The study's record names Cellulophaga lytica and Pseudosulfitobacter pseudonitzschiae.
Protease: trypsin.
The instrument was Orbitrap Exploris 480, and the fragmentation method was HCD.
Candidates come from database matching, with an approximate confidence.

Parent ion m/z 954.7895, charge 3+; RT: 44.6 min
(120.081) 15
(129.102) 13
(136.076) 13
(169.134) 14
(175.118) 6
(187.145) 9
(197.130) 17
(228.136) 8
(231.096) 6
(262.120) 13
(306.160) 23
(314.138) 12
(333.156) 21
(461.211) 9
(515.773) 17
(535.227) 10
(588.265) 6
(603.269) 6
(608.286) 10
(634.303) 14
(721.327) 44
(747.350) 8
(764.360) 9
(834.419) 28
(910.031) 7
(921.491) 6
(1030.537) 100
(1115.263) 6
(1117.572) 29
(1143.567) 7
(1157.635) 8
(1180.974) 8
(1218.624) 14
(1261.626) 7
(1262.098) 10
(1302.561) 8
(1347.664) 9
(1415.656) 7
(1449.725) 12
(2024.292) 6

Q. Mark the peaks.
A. 120.081 -> imm(F), 136.076 -> imm(Y), 169.134 -> internal PV-CO, 175.118 -> y1, 197.130 -> internal PV, 231.096 -> internal TE, 262.120 -> b2, 306.160 -> y2, 333.156 -> b3, 461.211 -> b5, 515.773 -> y9^2, 535.227 -> y4, 608.286 -> b6, 634.303 -> y5, 721.327 -> y6, 747.350 -> b8-NH3, 834.419 -> y7, 1030.537 -> y9, 1117.572 -> y10, 1218.624 -> y11, 1347.664 -> y12

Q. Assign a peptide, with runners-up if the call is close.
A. FNAAGFGVMEGYGLTETSPVISVNDMR
Confidence: firm